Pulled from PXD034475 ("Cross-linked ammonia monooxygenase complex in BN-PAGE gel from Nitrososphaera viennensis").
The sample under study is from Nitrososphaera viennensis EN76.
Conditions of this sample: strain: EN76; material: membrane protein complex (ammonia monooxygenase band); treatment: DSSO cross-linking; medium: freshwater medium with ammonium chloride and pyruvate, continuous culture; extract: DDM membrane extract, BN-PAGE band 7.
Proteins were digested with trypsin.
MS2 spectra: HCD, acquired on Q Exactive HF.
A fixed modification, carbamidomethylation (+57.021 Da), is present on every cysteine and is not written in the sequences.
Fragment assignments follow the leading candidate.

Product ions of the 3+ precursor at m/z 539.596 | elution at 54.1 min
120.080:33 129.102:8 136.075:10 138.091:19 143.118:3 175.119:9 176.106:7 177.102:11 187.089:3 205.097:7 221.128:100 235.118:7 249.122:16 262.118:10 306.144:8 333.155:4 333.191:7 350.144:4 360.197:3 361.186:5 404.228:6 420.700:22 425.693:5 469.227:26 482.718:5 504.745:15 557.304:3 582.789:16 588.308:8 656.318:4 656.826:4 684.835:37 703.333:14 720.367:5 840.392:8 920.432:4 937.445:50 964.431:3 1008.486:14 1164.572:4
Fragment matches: 175.119 = y1+ +R | 360.197 = y3+ +QG | 588.308 = y5+ +VE | 703.333 = y6+ +D | 840.392 = y7+ +H | 420.700 = y7++ | 937.445 = y8+ +P | 469.227 = y8++ | 1008.486 = y9+ +A | 504.745 = y9++ | 1164.572 = y11+ +GV | 582.789 = y11++ | 656.318 = y12++ +F | 684.835 = y13++ +G | 249.122 = b2+ +TF | 306.144 = b3+ +G | 221.128 = a2+ | 177.102 = int(FG-CO) | 205.097 = int(FG) | 235.118 = int(PH) | 262.118 = int(GFG) | 350.144 = int(PHD) | 361.186 = int(GFGV) | 120.080 = immonium F
Interpretation: TFGFGVAPHDVEQGR (99%)
Theoretical neutral mass: 1615.7743 Da | Share of listed intensity explained: 82% | Bond coverage: 10 of 14 | Source protein: Blue (type 1) copper domain-containing protein (NVIE_018590, A0A060HHP0) | Residues: 398-412 | Order not fixed by the main ion series: T1-F2, G5-V6, V11-E12, Q13-G14